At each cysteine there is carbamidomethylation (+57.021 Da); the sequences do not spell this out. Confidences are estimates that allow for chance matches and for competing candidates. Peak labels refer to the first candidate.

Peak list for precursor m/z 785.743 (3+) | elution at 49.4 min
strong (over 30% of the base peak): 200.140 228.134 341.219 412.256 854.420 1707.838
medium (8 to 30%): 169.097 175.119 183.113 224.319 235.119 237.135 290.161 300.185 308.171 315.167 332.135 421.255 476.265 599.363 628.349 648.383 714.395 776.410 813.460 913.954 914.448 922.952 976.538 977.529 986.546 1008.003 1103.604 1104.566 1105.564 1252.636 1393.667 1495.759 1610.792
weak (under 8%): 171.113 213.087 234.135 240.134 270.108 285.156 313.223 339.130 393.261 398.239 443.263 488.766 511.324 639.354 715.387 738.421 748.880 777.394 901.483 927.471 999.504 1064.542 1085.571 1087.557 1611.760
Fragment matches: 169.097 is internal PA, 171.113 is internal AV, 200.140 is a2, 213.087 is internal PD, 228.134 is b2, 235.119 is internal HP, 237.135 is internal VH, 240.134 is internal PAA, 270.108 is internal PDG, 300.185 is y6(2+), 308.171 is internal AVH, 313.223 is a3, 315.167 is y4, 341.219 is b3, 412.256 is b4, 421.255 is internal IAVH, 443.263 is y5, 488.766 is y9(2+), 511.324 is b5, 599.363 is y6, 648.383 is b6, 714.395 is y7, 813.460 is y8, 854.420 is y16(2+), 913.954 is y17-H2O(2+), 914.448 is y17-H2O(2+) 13C, 922.952 is y17(2+), 1008.003 is y19(2+), 1064.542 is y20(2+), 1085.571 is b11-H2O, 1087.557 is y10-H2O, 1105.564 is y10, 1252.636 is y11, 1495.759 is y14, 1610.792 is y15, 1707.838 is y16
ID: NLIAVHPDGSVFEYVDRKPAAG (0.99)
Backbone bonds with an ion: 15 of 21
Observed mass: 2354.207 Da
Stretches of unproven order: N1-L2, G9-V11, P19-G22

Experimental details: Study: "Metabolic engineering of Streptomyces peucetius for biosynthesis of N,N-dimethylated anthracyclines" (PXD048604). Source organism: Streptomyces peucetius subsp. caesius. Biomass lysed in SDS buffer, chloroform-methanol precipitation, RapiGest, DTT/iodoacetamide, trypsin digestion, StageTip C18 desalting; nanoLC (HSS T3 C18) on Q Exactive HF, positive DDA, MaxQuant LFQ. The protein sample was treated with trypsin for digestion. Note that the data were acquired on Q Exactive HF with HCD fragmentation.